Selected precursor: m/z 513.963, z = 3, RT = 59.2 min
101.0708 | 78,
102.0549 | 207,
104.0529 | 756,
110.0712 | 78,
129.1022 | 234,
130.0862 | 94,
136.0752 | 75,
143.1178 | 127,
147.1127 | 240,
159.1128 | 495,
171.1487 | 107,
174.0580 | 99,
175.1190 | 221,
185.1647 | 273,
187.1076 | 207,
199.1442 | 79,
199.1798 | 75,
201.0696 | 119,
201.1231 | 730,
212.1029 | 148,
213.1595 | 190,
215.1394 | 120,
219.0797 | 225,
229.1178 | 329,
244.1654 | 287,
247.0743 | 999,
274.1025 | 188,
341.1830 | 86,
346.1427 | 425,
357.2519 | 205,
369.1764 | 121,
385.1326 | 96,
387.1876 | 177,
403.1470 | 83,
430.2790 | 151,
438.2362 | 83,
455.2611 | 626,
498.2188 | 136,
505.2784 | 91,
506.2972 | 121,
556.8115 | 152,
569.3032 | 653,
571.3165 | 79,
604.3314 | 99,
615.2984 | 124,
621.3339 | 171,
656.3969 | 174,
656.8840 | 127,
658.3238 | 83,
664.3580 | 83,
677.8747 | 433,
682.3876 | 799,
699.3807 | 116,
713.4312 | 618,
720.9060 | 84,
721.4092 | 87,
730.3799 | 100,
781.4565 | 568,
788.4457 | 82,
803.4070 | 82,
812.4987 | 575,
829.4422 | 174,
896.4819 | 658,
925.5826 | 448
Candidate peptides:
1. VEGDTIIVGNGKPIK (prob. 98%)
Intensity explained: 28%
Stretches of unproven order: G3-I6, G9-K12, P13-I14
Labelled peaks:
a2: 201.1231
y7: 713.4312
y8: 812.4987
y9: 925.5826
b2: 229.1178
y1: 147.1127
y1-H2O: 129.1022
imm. E: 102.0549
y3: 357.2519
internal-GDT: 274.1025
internal-GDTI: 387.1876
b6: 615.2984
y1-NH3: 130.0862
y14 2+ iso1: 721.4092
y14 2+: 720.9060
internal-EGDT: 403.1470
Likely also present: MDVLNPNPK (2+, m/z 514.27): y2 244.1654, b2 247.0743, b3 346.1427, y4 455.2611, y5 569.3032, y6 682.3876, y7 781.4565, y8 896.4819

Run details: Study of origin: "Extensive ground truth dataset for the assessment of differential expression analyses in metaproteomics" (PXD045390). The enzyme used for digestion was trypsin. Instrument = Orbitrap Exploris 480; fragmentation = HCD.